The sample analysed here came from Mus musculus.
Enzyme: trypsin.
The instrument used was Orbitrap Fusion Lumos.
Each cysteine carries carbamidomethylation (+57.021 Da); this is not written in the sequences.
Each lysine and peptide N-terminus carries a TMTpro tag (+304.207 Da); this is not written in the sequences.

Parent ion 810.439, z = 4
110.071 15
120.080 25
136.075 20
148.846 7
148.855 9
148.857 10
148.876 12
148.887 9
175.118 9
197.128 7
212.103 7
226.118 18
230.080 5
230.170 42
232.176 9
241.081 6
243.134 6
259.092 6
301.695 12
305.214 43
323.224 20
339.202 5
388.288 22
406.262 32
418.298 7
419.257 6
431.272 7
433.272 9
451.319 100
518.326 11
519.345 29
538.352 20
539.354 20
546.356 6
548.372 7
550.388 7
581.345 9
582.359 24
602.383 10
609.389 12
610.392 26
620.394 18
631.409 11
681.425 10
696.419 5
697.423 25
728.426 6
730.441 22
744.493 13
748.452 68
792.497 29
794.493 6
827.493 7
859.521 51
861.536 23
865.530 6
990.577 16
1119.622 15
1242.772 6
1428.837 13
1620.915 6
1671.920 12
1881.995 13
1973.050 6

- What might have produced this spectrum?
  TITQIEEFSDVNEGEKEVMK
ID confidence: 0.99

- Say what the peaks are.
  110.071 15 none
120.080 25 imm(F)
136.075 20 none
148.846 7 none
148.855 9 none
148.857 10 none
148.876 12 none
148.887 9 none
175.118 9 none
197.128 7 none
212.103 7 none
226.118 18 none
230.080 5 none
230.170 42 none
232.176 9 none
241.081 6 internal-EE-H2O
243.134 6 internal-IE
259.092 6 internal-EE
301.695 12 none
305.214 43 tag ion
323.224 20 none
339.202 5 none
388.288 22 none
406.262 32 b1
418.298 7 none
419.257 6 none
431.272 7 none
433.272 9 none
451.319 100 y1
518.326 11 none
519.345 29 b2
538.352 20 none
539.354 20 none
546.356 6 none
548.372 7 none
550.388 7 none
581.345 9 none
582.359 24 y2
602.383 10 b3-H2O
609.389 12 none
610.392 26 none
620.394 18 b3
631.409 11 none
681.425 10 y3
696.419 5 none
697.423 25 none
728.426 6 none
730.441 22 b4-H2O
744.493 13 none
748.452 68 b4
792.497 29 none
794.493 6 none
827.493 7 none
859.521 51 none
861.536 23 b5
865.530 6 none
990.577 16 b6
1119.622 15 b7
1242.772 6 y5
1428.837 13 y7
1620.915 6 none
1671.920 12 y9
1881.995 13 none
1973.050 6 y12

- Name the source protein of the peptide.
  Polycomb protein Suz12 (Suz12, Q80U70), residues 598 to 617.

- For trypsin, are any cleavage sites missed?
  The count is 1, after K16.

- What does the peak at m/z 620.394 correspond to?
  m/z: 620.394 | Ion: b3 | Description: the first 3 residues (TIT), charge 1+